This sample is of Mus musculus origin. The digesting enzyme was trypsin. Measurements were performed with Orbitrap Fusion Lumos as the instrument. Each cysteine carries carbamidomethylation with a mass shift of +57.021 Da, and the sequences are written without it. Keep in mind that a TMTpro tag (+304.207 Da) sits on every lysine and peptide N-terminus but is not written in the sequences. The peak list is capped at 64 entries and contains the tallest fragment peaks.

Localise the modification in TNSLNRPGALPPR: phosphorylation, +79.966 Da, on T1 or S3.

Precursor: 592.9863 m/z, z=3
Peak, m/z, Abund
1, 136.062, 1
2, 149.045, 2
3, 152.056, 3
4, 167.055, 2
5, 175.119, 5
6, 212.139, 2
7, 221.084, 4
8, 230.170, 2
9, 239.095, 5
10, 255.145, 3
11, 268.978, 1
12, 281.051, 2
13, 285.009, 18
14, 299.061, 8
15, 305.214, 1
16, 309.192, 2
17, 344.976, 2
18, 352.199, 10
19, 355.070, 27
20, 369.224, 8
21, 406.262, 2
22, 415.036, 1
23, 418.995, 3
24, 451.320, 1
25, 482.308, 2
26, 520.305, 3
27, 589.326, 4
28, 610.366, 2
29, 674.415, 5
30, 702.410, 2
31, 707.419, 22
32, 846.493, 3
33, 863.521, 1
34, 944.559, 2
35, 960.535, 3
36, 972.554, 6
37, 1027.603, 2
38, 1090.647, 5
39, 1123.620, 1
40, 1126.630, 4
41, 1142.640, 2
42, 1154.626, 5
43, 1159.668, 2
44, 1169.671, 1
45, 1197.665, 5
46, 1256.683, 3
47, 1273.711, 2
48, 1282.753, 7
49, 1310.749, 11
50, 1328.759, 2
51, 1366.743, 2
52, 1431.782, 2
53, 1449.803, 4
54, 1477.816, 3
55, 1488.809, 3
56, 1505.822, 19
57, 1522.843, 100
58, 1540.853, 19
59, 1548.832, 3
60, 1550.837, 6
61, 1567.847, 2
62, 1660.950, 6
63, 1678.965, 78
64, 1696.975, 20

The modification is assigned to S3: TNS[Phospho]LNRPGALPPR. There is a fit between b1 at 406.262 and b2 at 520.305 and S3, and none between b1 at 406.262 and b2 at 520.305 and T1.

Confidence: 99%
Peak assignments: {"y1": 175.119, "y2-NH3": 255.145, "intact tag": 305.214, "y3-NH3": 352.199, "y3": 369.224, "b1": 406.262, "y4": 482.308, "b2": 520.305, "b3-H3PO4": 589.326, "y6": 610.366, "b4-H3PO4": 702.410, "y7": 707.419, "y8-NH3": 846.493, "y8": 863.521, "y9-NH3": 960.535, "b6-H3PO4": 972.554, "y10": 1090.647, "b8-H3PO4": 1126.630, "y11-H3PO4": 1159.668, "b9-H3PO4": 1197.665, "y12-H3PO4": 1273.711, "b10-H3PO4": 1310.749}